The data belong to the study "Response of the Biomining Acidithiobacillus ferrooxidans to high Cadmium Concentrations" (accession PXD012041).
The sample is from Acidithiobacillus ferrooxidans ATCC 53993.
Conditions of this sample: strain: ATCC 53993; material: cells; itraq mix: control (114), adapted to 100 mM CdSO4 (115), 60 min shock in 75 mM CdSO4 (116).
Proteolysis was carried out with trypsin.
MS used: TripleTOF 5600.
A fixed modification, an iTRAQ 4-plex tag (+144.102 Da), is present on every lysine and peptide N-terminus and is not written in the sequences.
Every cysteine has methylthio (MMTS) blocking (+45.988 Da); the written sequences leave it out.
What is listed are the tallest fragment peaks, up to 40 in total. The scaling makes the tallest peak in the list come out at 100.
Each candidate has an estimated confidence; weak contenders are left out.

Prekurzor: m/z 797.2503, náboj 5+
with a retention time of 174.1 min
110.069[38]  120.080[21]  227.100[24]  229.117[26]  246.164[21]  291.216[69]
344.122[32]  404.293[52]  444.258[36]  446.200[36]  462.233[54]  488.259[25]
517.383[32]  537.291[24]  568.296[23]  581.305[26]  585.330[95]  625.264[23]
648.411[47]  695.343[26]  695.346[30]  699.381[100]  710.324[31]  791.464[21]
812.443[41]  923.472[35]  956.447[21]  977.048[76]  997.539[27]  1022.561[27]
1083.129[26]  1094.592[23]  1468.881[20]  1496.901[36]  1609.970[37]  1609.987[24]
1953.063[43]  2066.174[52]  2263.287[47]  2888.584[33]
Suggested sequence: GEDTLVKRPIVIPMDIVVHAIGMDPNALNPEIAR
Confidence in the match: fairly high
Other contenders: none in contention
Calculated monoisotopic mass: 3981.1787 Da | Precursor error: +9.1 ppm | Intensity explained: 38% | Bond coverage: 10 of 33 | From protein: CoB--CoM heterodisulfide reductase iron-sulfur subunit A family protein (DN052_09120, A0A2W1KMS7) | Location: 251-284 | Observed mass: 3981.215 Da | Order not shown by the fragments: G1-D3, T4-V11, P13-D15, V18-D24, N26-L28, P30-R34
Explained peaks: immonium H (110.069) | b3+ (446.200) | y5+ (585.330) | y6+ (699.381) | b15++ (977.048) | y9+ (997.539) | b17++ (1083.129) | y10+ (1094.592) | b11+ (1496.901) | b12+ (1609.987) | b16+ (2066.174) | b24+ (2888.584)